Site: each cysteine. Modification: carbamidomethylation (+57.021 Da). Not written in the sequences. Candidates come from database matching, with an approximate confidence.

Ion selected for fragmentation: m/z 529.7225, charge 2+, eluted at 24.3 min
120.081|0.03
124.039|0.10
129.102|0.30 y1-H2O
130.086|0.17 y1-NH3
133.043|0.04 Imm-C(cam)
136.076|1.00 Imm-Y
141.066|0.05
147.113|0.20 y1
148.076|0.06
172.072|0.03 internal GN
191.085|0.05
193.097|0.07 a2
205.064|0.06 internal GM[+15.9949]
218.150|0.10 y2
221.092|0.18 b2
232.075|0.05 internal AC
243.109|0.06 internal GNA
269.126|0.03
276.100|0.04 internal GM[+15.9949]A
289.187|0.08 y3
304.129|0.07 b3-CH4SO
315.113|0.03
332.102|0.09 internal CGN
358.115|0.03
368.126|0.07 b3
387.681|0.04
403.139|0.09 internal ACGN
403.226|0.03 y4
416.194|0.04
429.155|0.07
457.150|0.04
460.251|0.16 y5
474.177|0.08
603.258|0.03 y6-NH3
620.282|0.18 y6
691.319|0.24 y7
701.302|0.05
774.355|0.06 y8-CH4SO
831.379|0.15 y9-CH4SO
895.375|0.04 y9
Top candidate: YGM[+15.9949]ACGNAAK 99%
Modified residues: oxidation on M3 | Chemical formula: C42H67N13O15S2 | Share of listed intensity explained: 84% | Protein match: Glycine reductase complex selenoprotein GrdB2 (grdB-2, Q73KU8) | Residues: 94-103 | Order not shown by the fragments: none

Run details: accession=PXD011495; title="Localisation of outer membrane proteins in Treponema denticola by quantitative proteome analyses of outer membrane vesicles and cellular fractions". The sample analysed here came from Treponema denticola ATCC 35405. SDS-PAGE for 6 min, in-gel trypsin digestion, Orbitrap (Q Exactive) LC-MS/MS, label-free quantification with MaxQuant. The sample: strain: ATCC 35405. The enzyme used for digestion was trypsin. The spectra were recorded on Q Exactive.